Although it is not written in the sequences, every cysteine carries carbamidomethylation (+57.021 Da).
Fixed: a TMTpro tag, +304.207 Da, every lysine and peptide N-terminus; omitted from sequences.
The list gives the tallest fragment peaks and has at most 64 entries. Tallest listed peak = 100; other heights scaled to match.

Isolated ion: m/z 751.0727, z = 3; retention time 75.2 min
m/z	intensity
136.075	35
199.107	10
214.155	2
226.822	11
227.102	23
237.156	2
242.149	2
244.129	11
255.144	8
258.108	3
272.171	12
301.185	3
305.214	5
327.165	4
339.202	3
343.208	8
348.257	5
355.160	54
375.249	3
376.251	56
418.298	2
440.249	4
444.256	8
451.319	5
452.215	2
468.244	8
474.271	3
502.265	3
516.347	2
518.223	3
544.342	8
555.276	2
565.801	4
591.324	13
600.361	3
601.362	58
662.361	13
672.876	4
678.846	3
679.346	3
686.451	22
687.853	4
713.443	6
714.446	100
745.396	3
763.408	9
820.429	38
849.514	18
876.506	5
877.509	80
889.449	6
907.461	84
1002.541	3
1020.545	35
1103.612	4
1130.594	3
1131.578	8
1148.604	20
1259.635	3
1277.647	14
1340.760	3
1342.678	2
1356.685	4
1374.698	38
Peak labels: {"y2+": 272.17, "y3+": 343.21, "y4+": 444.26, "y5+": 591.32, "y6+": 662.36, "y7+": 763.41, "y8+": 820.43, "y9+": 907.46, "y10+": 1020.55, "y11+": 1148.60, "y12+": 1277.65, "y13+": 1374.70, "y13++": 687.85, "b1+": 376.25, "b3+": 544.34, "b4+": 601.36, "b5+": 714.45, "b6+": 877.51, "b8+": 1103.61, "y2-NH3+": 255.14, "y9-H2O+": 889.45, "y10-H2O+": 1002.54, "y10-NH3++": 502.27, "y11-H2O+": 1130.59, "y11-NH3+": 1131.58, "y11-H2O++": 565.80, "y12-H2O+": 1259.64, "y13-H2O+": 1356.69, "y13-H2O++": 678.85, "y13-NH3++": 679.35, "a1+": 348.26, "a3+": 516.35, "a5+": 686.45, "a6+": 849.51, "prec-NH3+++": 745.40, "int. PE-CO": 199.11, "int. QL-CO": 214.16, "int. PE": 227.10, "int. QL": 242.15, "int. EQ": 258.11, "int. PAGL": 339.20, "int. PEQ": 355.16, "int. PEQL": 468.24, "int. YPEQ": 518.22, "int. PEQLS": 555.28, "Imm-Y": 136.08, "intact tag": 305.21}
Top candidate: APAGLYPEQLSGTAFTAPR
ID confidence: 99%
Elemental formula: C96[13C]7H160N24[15N]2O30; Calculated monoisotopic mass: 2250.1969 Da; Precursor mass error: -0.3 ppm; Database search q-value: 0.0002; Taxon: Bdellovibrio bacteriovorus; Order not shown by the fragments: P2-A3, P18-R19

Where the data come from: The sample material stems from Bdellovibrio bacteriovorus HD100. Protease used: trypsin. The instrument in this experiment was Orbitrap Fusion Lumos.